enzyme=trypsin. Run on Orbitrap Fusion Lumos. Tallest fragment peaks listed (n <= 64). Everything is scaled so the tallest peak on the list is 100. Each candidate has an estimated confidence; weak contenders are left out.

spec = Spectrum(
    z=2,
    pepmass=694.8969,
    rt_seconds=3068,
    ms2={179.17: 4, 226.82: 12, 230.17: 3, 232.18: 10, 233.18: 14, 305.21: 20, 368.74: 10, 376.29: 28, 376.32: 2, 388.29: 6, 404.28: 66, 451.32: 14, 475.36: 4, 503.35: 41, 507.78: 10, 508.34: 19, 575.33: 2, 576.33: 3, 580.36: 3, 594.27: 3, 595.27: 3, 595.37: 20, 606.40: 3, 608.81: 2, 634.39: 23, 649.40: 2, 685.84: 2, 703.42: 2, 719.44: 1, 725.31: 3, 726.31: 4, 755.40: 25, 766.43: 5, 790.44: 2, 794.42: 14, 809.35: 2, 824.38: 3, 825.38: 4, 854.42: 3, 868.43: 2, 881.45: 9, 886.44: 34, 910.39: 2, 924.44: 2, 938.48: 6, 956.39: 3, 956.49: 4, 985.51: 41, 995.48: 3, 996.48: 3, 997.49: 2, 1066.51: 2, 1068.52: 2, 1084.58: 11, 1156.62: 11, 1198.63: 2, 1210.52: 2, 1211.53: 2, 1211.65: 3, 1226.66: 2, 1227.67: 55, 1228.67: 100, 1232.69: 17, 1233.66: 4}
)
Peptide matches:
- (+304.21)-VVMC(+57.02)SGK(+304.21), probability 99%
Mods: a TMTpro tag on the N-terminus, carbamidomethylation on C4 and a TMTpro tag on K7
Theoretical neutral mass: 1387.7813 Da
Error: -1.5 ppm
Explained intensity: 52%
Backbone bonds with an ion: 6 of 6
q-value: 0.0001
Residues whose order the peaks leave open: none
Assigned peaks: 305.21 intact tag, 376.29 a1, 404.28 b1, 451.32 y1, 475.36 a2, 503.35 b2, 508.34 y2, 595.37 y3, 606.40 a3, 634.39 b3, 755.40 y4, 766.43 a4, 794.42 b4, 868.43 y5-H2O, 881.45 b5, 886.44 y5, 938.48 b6, 985.51 y6